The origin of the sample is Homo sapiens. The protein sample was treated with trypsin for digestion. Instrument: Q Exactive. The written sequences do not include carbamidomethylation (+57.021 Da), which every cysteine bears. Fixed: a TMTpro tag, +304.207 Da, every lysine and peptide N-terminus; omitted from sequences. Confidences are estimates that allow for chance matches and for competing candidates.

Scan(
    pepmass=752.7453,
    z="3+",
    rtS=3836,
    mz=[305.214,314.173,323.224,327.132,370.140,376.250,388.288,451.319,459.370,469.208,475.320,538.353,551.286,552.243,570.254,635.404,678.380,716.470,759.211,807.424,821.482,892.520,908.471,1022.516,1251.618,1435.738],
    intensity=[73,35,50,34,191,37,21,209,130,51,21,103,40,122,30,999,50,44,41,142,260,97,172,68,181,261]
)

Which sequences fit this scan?
IMEETNTQIAWPSK
Confidence: very strong, 99%
Not ruled out: none found

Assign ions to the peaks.
451.319	y1
538.353	y2
635.404	y3
821.482	y4
892.520	y5
678.380	b3
807.424	b4
908.471	b5
1022.516	b6
1251.618	b8
1435.738	b10
305.214	intact tag